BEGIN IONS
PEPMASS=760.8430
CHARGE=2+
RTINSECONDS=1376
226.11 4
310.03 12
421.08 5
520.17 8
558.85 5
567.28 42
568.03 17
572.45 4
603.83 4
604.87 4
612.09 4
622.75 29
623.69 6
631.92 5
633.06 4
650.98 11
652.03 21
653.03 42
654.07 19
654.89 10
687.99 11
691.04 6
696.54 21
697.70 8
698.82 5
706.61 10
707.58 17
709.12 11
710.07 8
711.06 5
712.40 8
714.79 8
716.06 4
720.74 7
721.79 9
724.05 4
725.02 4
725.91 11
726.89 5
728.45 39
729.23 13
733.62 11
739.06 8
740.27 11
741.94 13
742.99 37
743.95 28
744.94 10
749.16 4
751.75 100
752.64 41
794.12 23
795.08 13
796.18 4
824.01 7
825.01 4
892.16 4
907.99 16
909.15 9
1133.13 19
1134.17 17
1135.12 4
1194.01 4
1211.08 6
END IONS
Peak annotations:
ion	m/z
y2	310.03
y4	568.03
y6	794.12
y9²⁺	567.28
y3-H2O	421.08
y10-H2O²⁺	622.75
b6-H2O	709.12
precursor-H2O²⁺	751.75
y6 13C	795.08
Interpretation: EEEPKNPEEEYK
Posterior probability: 0.99
Modified residues: none
Formula: C65H97N15O27
Calculated monoisotopic mass: 1519.6678 Da
Mass error: +2.4 ppm
Backbone bonds with an ion: 4 of 11
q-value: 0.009
Observed mass: 1519.671 Da
Stretches of unproven order: P4-N6, P7-E8, Y11-K12

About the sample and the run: The proteins were cleaved with trypsin. Fragmentation | CID. Low-resolution MS/MS; allow 0.5 m/z on fragment masses.